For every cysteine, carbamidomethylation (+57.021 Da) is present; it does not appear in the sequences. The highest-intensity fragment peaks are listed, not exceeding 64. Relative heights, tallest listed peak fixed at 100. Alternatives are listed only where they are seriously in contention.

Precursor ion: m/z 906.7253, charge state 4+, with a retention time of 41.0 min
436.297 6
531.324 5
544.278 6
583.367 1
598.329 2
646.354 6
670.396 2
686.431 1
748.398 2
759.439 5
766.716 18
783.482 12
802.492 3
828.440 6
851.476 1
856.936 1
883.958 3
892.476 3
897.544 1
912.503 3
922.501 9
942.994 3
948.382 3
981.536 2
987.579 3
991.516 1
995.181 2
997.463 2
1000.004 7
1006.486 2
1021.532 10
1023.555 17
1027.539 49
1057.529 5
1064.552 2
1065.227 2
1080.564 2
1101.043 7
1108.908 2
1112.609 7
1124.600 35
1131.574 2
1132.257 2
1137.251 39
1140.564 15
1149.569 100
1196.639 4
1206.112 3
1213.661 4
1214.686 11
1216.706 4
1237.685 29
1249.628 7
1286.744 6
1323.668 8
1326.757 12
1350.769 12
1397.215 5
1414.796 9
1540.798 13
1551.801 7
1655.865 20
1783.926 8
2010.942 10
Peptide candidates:
* TISNQPPLKFSLPSDNTQSW[Dioxidation]LLTTYLDKDLR | high, 90%
Modified residues: dioxidation on W20; Molecular formula: C162H255N41O53; Matched intensity: 79%; Bonds covered: 20 of 30; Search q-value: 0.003; Neutral mass: 3622.872 Da; Order not shown by the fragments: T1-I2, S3-Q5, P7-F10, S19-W20, K28-R31
Fragment assignments: 436.30 is int(PPLK) | 531.32 is y4 | 544.28 is b5 | 598.33 is b11-H2O++ | 646.35 is y5 | 670.40 is int(PPLKFS) | 759.44 is y6 | 766.72 is y19+++ | 828.44 is y13++ | 883.96 is y14-NH3++ | 892.48 is y14++ | 922.50 is y7 | 942.99 is y15++ | 995.18 is y25+++ | 1000.00 is y16++ | 1023.56 is y8 | 1027.54 is y26+++ | 1057.53 is y17++ | 1101.04 is y18++ | 1124.60 is y9 | 1137.25 is y29+++ | 1140.56 is y19-H2O++ | 1149.57 is y19++ | 1196.64 is b11-NH3 | 1206.11 is y20++ | 1213.66 is b11 | 1237.69 is y10 | 1249.63 is y21++ | 1326.76 is b12 | 1350.77 is y11 | 1540.80 is y26++ | 1551.80 is y12-NH3 | 1655.87 is y13 | 1783.93 is y14

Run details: The origin of the sample is Arabidopsis thaliana. Conditions of this sample: strain: Col-0; time: 2.5 weeks growth; medium: soil, 16 hour photoperiod. Proteins were proteolysed with trypsin. The instrument in this experiment was Q Exactive.